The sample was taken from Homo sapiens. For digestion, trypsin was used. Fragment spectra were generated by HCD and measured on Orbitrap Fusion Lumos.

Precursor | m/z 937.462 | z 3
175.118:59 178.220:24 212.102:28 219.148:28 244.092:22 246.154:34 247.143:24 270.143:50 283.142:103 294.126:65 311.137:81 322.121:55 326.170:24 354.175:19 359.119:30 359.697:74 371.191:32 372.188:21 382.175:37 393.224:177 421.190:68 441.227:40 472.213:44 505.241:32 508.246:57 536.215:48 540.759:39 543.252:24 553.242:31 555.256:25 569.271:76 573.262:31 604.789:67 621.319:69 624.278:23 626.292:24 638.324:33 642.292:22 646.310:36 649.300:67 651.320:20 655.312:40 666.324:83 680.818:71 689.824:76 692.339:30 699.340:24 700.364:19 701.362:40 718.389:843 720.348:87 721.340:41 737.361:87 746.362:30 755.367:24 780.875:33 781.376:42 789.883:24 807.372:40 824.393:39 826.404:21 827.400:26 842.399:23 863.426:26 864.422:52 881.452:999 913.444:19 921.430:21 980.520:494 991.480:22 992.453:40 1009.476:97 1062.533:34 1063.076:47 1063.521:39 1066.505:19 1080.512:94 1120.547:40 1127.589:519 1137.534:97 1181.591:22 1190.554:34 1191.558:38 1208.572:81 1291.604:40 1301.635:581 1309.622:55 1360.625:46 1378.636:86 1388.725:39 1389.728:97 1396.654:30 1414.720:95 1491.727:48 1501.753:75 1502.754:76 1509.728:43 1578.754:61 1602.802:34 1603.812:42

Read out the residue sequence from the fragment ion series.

The precursor appears at m/z 937.462 with charge 3+; its neutral mass is 2809.364 Da.

From the C-terminus, the y series, with water plus one proton (19.018) as its origin:
y1 175.118: +156.100 = R
y2 246.154: +71.036 = A
y3 393.224: +147.070 = F
y4 508.246: +115.022 = D
y6 718.389: +210.143 = a gap that fits L/I + P (order open)
y7 881.452: +163.063 = Y
y8 980.520: +99.068 = V
y9 1127.589: +147.069 = F
y ion 1301.635: +174.046 = possibly S + S
y ion 1414.720: +113.085 = L/I
y ion 1501.753: +87.033 = S
y ion 1602.802: +101.049 = T
Remaining mass between the last y ion and MH+: 1207.57 = a stretch of undetermined residues

b series (read from the N-terminus; start 1.007, a proton):
b2 311.137: +310.130 = a gap that fits F + Y (order open)
b3 382.175: +71.038 = A
b5 553.242: +171.067 = a gap that fits G + N (order open)
b6 666.324: +113.082 = L/I
b7 737.361: +71.037 = A
b8 824.393: +87.032 = S
b ion 1009.476: +185.083 = a gap that fits A + N, or G + Q (order open)
b ion 1080.512: +71.036 = A
b ion 1137.534: +57.022 = G
b ion 1208.572: +71.038 = A
b ion 1309.622: +101.050 = T
b ion 1396.654: +87.032 = S
b ion 1509.728: +113.074 = L/I

The steps fix [gap 310.130]A[gap 171.067]LAS[gap 185.083]AGATSL[gap 174.046]FVY[gap 210.143]DFAR, where a mass stands for residues that they leave open. L = Leu or Ile.

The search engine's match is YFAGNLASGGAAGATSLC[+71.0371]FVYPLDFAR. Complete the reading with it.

YF accounts for the 310.130 gap (calc. 310.132).
GN accounts for the 171.067 gap (calc. 171.064).
GGA accounts for the 185.083 gap (calc. 185.080).
C[+71.0371] accounts for the 174.046 gap (calc. 174.046).
PL accounts for the 210.143 gap (calc. 210.137).
Peptide mass: 2809.353 Da (calculated).

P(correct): 90%
Peak identities: 175.118 is y1 | 246.154 is y2 | 393.224 is y3 | 508.246 is y4 | 718.389 is y6 | 359.697 is y6++ | 881.452 is y7 | 441.227 is y7++ | 980.520 is y8 | 1127.589 is y9 | 1301.635 is y10 | 651.320 is y10++ | 1414.720 is y11 | 1501.753 is y12 | 1602.802 is y13 | 311.137 is b2 | 382.175 is b3 | 553.242 is b5 | 666.324 is b6 | 737.361 is b7 | 824.393 is b8 | 1009.476 is b11 | 1080.512 is b12 | 1137.534 is b13 | 1208.572 is b14 | 1309.622 is b15 | 1396.654 is b16 | 1509.728 is b17 | 701.362 is y6-NH3 | 864.422 is y7-NH3 | 421.190 is b4-H2O | 536.215 is b5-NH3 | 649.300 is b6-NH3 | 807.372 is b8-NH3 | 992.453 is b11-NH3 | 1190.554 is b14-H2O | 1291.604 is b15-H2O | 1378.636 is b16-H2O | 1491.727 is b17-H2O | 283.142 is a2 | 219.148 is int. FV-CO | 247.143 is int. FV | 294.126 is int. C[+71.0371]F-CO | 322.121 is int. C[+71.0371]F | 326.170 is int. PLD | 1191.558 is b14-H2O 13C | 1502.754 is y12 13C | 1603.812 is y13 13C